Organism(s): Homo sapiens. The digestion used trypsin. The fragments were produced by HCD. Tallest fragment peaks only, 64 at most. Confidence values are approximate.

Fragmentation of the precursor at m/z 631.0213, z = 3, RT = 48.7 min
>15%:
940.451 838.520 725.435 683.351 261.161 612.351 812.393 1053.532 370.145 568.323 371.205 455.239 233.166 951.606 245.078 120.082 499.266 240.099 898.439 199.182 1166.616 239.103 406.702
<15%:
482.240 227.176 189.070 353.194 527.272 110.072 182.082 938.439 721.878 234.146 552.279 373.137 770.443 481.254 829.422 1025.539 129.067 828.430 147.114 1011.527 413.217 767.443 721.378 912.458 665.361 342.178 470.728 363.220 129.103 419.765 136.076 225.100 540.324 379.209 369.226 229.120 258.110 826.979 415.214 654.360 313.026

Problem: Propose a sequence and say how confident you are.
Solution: (+42.01)-RQQLDEQILLLQHSK
Reliability: 0.99
Other candidates: -

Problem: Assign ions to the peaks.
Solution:
940.451  b7
838.520  y7
725.435  y6
683.351  b5
612.351  y5
812.393  b6
1053.532  b8
568.323  b4
371.205  y3
455.239  b3
951.606  y8
245.078  int(DE)
499.266  y4
240.099  int(EQ-H2O)
199.182  int(IL-CO)
1166.616  b9
406.702  b6++
482.240  y4-NH3
227.176  int(IL)
353.194  y3-H2O
527.272  b8++
110.072  immonium H
234.146  y2
373.137  int(DEQ)
481.254  y4-H2O
1025.539  a8
147.114  y1
912.458  a7
342.178  b5++
470.728  b7++
363.220  y6++
129.103  y1-H2O
419.765  y7++
225.100  int(HS)
540.324  a4
379.209  int(LQH)
229.120  int(LD)
258.110  int(EQ)